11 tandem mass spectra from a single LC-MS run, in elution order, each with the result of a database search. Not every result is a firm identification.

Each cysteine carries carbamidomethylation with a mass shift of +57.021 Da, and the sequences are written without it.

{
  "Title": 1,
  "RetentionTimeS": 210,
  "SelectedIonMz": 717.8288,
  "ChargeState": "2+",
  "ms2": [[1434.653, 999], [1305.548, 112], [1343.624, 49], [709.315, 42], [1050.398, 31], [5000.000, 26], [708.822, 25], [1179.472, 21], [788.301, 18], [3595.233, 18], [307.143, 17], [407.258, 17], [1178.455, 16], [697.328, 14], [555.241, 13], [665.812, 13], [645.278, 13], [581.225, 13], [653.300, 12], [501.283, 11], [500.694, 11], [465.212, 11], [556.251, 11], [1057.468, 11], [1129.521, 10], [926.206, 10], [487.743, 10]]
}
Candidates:
  KKQDFYCSACK: 0.90
Molecular formula: C61H95N17O19S2; Monoisotopic mass: 1433.6432 Da; Error: -0.1 ppm; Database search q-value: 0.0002; Stretches of unproven order: D4-F5, Y6-C7, C10-K11
Peak annotations: 307.14 (y2) | 465.21 (y4) | 556.25 (b9-NH3++) | 581.23 (y9-NH3++) | 708.82 (prec-H2O++) | 709.32 (prec-NH3++) | 788.30 (y6) | 1050.40 (y8) | 1057.47 (b8) | 1178.46 (y9) | 1434.65 (prec)

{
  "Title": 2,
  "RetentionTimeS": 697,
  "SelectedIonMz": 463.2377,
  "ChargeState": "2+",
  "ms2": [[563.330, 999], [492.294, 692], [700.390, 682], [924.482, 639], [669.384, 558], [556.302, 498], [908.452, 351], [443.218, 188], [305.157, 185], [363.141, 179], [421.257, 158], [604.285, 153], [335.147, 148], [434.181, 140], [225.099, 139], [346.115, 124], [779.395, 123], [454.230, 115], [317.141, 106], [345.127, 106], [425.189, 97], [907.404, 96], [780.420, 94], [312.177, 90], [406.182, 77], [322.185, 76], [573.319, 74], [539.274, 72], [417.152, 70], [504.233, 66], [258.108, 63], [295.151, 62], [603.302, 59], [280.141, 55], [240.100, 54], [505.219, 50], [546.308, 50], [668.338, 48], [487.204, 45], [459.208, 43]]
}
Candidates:
  [-17.0265]-QNHAAVFR: 0.99
Molecular formula: C41H60N14O11; Monoisotopic mass: 924.4566 Da; Error: +4.6 ppm; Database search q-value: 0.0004; Stretches of unproven order: Q1-N2, F7-R8
Peak annotations: 280.14 (internal-HAA) | 305.16 (y2-NH3) | 322.19 (y2) | 335.15 (a3) | 345.13 (b3-H2O) | 346.12 (b3-NH3) | 363.14 (b3) | 406.18 (a4) | 417.15 (b4-NH3) | 421.26 (y3) | 434.18 (b4) | 454.23 (prec-H2O++) | 487.20 (b5-H2O) | 492.29 (y4) | 505.22 (b5) | 546.31 (y5-NH3) | 563.33 (y5) | 604.29 (b6) | 700.39 (y6)

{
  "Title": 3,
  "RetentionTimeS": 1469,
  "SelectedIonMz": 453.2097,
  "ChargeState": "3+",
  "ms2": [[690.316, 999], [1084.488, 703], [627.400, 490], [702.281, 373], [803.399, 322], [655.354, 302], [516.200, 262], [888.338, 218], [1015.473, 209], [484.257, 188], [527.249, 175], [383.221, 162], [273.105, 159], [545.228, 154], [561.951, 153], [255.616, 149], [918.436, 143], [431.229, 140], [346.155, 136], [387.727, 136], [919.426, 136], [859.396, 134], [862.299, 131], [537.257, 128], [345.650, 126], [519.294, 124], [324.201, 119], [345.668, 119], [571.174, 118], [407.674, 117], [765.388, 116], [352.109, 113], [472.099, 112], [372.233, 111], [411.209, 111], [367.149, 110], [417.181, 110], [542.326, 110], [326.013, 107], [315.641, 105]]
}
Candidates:
  NNGGPDLFCHAR: 0.90
Molecular formula: C56H84N20O18S; Monoisotopic mass: 1356.5993 Da; Error: +5.8 ppm; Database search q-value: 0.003; Stretches of unproven order: N1-G4, F8-C9, H10-R12
Peak annotations: 345.67 (y5++) | 383.22 (y3) | 690.32 (y5) | 803.40 (y6) | 918.44 (y7) | 1015.47 (y8)

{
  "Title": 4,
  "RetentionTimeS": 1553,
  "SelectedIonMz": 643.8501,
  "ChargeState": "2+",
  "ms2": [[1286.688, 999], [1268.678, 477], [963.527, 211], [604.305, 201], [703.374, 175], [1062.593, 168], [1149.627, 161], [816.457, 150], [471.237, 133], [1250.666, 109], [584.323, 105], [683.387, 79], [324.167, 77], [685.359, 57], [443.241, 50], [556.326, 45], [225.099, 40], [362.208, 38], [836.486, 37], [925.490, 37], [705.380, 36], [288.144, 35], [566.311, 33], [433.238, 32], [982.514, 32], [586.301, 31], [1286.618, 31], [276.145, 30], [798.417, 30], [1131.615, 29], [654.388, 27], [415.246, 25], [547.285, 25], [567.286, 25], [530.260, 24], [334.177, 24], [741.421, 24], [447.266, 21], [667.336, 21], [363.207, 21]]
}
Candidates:
  HSVFIVGNAGTGK: 0.99
Molecular formula: C57H91N17O17; Monoisotopic mass: 1285.6779 Da; Error: +6.0 ppm; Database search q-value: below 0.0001; Stretches of unproven order: T11-K13
Peak annotations: 225.10 (b2) | 324.17 (b3) | 334.18 (internal-SVF) | 362.21 (y4) | 433.24 (y5) | 443.24 (a4) | 471.24 (b4) | 530.26 (y6-NH3) | 547.29 (y6) | 556.33 (a5) | 566.31 (b5-H2O) | 584.32 (b5) | 586.30 (y7-H2O) | 604.31 (y7) | 683.39 (b6) | 685.36 (y8-H2O) | 703.37 (y8) | 816.46 (y9) | 925.49 (b9) | 963.53 (y10) | 982.51 (b10) | 1062.59 (y11) | 1131.62 (y12-H2O) | 1149.63 (y12) | 1286.69 (prec)

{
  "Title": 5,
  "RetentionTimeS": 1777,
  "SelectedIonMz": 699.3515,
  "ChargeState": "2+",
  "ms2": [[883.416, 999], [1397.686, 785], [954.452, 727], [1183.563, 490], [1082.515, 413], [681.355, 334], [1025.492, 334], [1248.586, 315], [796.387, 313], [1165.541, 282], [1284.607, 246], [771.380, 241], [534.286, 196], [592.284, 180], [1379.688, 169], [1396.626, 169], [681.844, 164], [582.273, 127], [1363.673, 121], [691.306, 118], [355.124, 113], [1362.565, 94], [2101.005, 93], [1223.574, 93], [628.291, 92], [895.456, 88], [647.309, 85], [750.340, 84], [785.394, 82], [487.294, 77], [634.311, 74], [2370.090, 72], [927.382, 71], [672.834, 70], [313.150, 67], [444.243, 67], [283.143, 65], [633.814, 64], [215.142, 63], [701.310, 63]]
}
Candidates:
  ITTGAASDFSQATK: 0.99
Molecular formula: C59H96N16O23; Monoisotopic mass: 1396.6834 Da; Error: +3.6 ppm; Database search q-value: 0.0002; Stretches of unproven order: S10-K14
Peak annotations: 215.14 (b2) | 444.24 (b5) | 534.29 (y5) | 592.28 (y12++) | 633.81 (y13-H2O++) | 634.31 (y13-H2O++ M+1) | 681.36 (y6) | 796.39 (y7) | 883.42 (y8) | 954.45 (y9) | 1025.49 (y10) | 1082.52 (y11) | 1165.54 (y12-H2O) | 1183.56 (y12) | 1284.61 (y13) | 1397.69 (prec)

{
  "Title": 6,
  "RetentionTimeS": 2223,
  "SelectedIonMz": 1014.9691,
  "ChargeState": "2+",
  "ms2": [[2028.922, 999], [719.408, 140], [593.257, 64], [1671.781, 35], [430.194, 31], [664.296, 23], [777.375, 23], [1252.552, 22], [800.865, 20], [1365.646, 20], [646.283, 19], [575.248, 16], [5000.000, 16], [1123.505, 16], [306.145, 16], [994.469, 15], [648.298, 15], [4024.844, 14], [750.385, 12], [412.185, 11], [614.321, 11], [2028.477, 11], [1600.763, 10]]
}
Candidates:
  ASEAAYALEECDPSYKPK: 0.90
Molecular formula: C88H133N21O32S; Monoisotopic mass: 2027.9146 Da; Error: +4.4 ppm; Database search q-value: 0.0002; Stretches of unproven order: A1-A5, C11-D12, P13-K18
Peak annotations: 306.15 (internal-AAY) | 412.19 (b5-H2O) | 430.19 (b5) | 575.25 (b6-H2O) | 593.26 (b6) | 646.28 (b7-H2O) | 664.30 (b7) | 719.41 (y6) | 777.38 (b8) | 994.47 (y8) | 1123.51 (y9) | 1252.55 (y10) | 1365.65 (y11) | 2028.92 (prec)

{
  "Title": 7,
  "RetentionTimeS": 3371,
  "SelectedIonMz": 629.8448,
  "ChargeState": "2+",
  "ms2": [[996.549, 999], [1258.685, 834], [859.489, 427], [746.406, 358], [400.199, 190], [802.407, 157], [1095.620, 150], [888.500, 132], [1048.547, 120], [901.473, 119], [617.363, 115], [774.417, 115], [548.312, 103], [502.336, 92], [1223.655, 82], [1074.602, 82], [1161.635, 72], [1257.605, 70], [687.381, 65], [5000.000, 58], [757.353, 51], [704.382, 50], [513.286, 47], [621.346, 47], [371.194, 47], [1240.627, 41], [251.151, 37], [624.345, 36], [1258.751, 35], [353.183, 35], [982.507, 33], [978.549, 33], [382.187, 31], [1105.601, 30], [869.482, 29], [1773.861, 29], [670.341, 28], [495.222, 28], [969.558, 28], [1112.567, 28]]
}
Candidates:
  YVHLEDLLTR: 0.99
Molecular formula: C57H91N15O17; Monoisotopic mass: 1257.6717 Da; Error: +2.6 ppm; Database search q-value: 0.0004; Stretches of unproven order: L7-R10
Peak annotations: 251.15 (internal-HL) | 382.19 (b3-H2O) | 400.20 (b3) | 495.22 (internal-HLED) | 502.34 (y4) | 513.29 (b4) | 548.31 (y9++) | 617.36 (y5) | 746.41 (y6) | 757.35 (b6) | 859.49 (y7) | 996.55 (y8) | 1095.62 (y9) | 1258.69 (prec)

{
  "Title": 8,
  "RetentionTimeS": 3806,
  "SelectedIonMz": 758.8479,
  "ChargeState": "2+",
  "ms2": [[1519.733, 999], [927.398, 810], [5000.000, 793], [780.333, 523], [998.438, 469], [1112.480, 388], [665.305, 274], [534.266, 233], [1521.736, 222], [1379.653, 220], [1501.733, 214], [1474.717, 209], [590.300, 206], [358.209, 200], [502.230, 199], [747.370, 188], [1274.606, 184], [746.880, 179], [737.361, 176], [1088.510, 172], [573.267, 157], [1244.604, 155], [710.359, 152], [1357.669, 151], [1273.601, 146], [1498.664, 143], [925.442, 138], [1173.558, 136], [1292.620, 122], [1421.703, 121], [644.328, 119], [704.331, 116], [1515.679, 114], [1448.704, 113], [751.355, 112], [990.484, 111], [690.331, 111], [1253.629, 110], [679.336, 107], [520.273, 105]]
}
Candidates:
  GLSFNAFDMSGQSR: 0.90
Molecular formula: C64H97N19O22S; Monoisotopic mass: 1515.6776 Da; Error: +2.4 ppm; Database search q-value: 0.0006; Stretches of unproven order: G1-F4, S10-R14
Peak annotations: 502.23 (b5-NH3) | 534.27 (y5) | 573.27 (b6-NH3) | 590.30 (b6) | 665.31 (y6) | 737.36 (b7) | 780.33 (y7) | 927.40 (y8) | 998.44 (y9) | 1112.48 (y10)

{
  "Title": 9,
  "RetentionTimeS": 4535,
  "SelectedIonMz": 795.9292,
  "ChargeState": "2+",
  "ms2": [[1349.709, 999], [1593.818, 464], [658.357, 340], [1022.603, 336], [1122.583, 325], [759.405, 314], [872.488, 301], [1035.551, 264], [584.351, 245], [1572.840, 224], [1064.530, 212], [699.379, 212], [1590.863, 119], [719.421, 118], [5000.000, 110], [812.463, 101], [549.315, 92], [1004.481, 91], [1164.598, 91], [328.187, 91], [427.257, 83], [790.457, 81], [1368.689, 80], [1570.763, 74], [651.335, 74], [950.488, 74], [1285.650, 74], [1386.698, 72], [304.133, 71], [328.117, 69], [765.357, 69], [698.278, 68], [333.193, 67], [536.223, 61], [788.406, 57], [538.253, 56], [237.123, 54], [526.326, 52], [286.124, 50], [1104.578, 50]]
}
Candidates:
  QIPDDPLIDPLAAGR: 0.90
Molecular formula: C70H115N19O23; Monoisotopic mass: 1589.8413 Da; Error: +1.6 ppm; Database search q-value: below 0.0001; Stretches of unproven order: Q1-I2, P3-D5, P6-L7, P10-R15
Peak annotations: 328.12 (internal-PDD) | 538.25 (internal-PDDPL) | 584.35 (y6) | 651.34 (internal-PDDPLI) | 699.38 (y7) | 812.46 (y8) | 1022.60 (y10) | 1349.71 (y13)

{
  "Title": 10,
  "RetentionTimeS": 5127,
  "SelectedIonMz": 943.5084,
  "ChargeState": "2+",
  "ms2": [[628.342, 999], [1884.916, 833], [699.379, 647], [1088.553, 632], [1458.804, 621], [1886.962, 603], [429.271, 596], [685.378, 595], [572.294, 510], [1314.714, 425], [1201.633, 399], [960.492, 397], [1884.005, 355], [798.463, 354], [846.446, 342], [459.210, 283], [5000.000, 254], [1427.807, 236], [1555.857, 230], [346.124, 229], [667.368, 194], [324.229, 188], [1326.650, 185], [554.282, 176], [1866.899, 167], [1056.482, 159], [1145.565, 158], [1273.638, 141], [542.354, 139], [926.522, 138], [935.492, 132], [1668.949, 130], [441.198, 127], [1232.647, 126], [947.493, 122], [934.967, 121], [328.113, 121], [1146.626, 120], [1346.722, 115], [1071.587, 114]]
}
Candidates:
  ESEIILLQNFAPNLER: 0.99
Molecular formula: C84H136N22O27; Monoisotopic mass: 1884.9945 Da; Error: +4.1 ppm; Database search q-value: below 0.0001; Stretches of unproven order: E1-E3, P12-R16
Peak annotations: 328.11 (b3-H2O) | 346.12 (b3) | 441.20 (b4-H2O) | 459.21 (b4) | 554.28 (b5-H2O) | 572.29 (b5) | 628.34 (y5) | 667.37 (b6-H2O) | 685.38 (b6) | 699.38 (y6) | 798.46 (b7) | 846.45 (y7) | 926.52 (b8) | 960.49 (y8) | 1088.55 (y9) | 1201.63 (y10) | 1314.71 (y11) | 1427.81 (y12)

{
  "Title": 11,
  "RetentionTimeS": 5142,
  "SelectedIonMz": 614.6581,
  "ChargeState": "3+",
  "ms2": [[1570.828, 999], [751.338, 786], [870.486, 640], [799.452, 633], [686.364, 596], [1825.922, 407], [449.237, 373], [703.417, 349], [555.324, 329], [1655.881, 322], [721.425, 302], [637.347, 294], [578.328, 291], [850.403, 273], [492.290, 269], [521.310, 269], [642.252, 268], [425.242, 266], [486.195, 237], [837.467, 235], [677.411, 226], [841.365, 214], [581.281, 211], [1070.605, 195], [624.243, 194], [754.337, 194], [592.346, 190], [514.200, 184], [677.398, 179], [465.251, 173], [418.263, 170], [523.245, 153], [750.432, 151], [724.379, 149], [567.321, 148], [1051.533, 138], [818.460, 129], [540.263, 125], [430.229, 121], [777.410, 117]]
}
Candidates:
  WGDATQLSLAIM[+15.9949]HAIAK: 0.80
  WGDATQLSLAIMH[+15.9949]AIAK: 0.10
Positional isomers that this scan does not fully resolve.
Peak annotations, taking the likeliest candidate: 430.23 (internal-TQLS) | 492.29 (y9++) | 592.35 (y11++) | 642.25 (b6-NH3) | 686.36 (y6) | 799.45 (y7) | 870.49 (y8) | 1070.61 (y10) | 1655.88 (y16)

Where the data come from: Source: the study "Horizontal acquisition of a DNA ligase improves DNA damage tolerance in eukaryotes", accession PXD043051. Material from Adineta vaga was analysed. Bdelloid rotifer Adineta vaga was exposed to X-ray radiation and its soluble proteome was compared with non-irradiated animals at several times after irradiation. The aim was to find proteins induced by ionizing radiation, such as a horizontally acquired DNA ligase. Sample details: material: whole animal soluble protein extract. Enzyme used for proteolysis: trypsin. Run on timsTOF Pro.